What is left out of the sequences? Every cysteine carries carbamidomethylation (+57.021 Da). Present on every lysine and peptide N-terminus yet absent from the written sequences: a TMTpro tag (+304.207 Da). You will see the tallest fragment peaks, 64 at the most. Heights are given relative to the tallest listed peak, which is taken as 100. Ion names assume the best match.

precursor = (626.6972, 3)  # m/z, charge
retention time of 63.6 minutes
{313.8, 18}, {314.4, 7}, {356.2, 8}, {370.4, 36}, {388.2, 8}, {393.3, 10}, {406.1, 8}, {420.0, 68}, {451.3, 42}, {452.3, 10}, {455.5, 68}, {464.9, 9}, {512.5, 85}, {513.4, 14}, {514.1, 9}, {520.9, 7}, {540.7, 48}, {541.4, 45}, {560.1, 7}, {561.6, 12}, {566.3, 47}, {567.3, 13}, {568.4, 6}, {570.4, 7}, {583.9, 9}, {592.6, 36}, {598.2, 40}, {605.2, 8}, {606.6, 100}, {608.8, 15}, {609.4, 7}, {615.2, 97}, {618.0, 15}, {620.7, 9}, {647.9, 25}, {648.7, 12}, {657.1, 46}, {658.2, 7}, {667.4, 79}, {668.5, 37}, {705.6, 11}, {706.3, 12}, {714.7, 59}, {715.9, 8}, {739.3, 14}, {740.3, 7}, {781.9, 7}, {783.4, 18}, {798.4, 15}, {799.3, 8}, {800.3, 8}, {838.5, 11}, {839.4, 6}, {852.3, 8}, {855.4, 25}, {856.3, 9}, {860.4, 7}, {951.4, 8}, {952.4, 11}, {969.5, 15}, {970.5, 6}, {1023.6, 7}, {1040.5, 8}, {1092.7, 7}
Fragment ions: b3^2+ (313.8), b4^2+ (370.4), b5^2+ (420.0), y1 (451.3), y1 13C (452.3), b6^2+ (455.5), b7^2+ (512.5), y7^2+ (520.9), b8^2+ (540.7), y2 (566.3), y2 13C (567.3), y8^2+ (570.4), b9^2+ (606.6), y9-18^2+ (618.0), precursor-18^3+ (620.7), b10-18^2+ (647.9), b10^2+ (657.1), y3 (667.4), y3 13C (668.5), b11-18^2+ (705.6), b11^2+ (714.7), y4 (798.4), y4 13C (799.3), b5 (838.5), b5 13C (839.4), y5 (855.4), y5 13C (856.3), y6 (969.5), y6 13C (970.5), b7 (1023.6), y7 (1040.5)
Putative peptide: AHLIVANGMTDK [firm, 99%]
Modifications: only the fixed ones
Molecular formula: C70[13C]14H142N18[15N]4O23S
Calculated monoisotopic mass: 1877.0690 Da
Precursor error: +0.4 ppm
Intensity explained: 66%
Source protein: Very long chain fatty acid elongase 2 (Elovl2, Q9JLJ4)
Position in protein: 278-289
Precursor neutral mass: 1877.070 Da
Order not fixed by the main ion series: A1-L3

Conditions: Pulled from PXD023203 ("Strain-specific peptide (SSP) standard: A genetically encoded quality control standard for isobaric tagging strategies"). Organism: Mus musculus. Recorded for this sample: material: liver; mixed channels: liver from 8 mouse strains (129S1/SvImJ, A/J, C57BL/6J, CAST/EiJ, NOD/ShiLtJ, NZO/HlLtJ, PWK/PhJ, WSB/EiJ). Peptides were generated by digestion with trypsin. Fragmentation: CID; instrument: Orbitrap Eclipse. Fragments were measured at unit resolution, so match them within 0.5 m/z.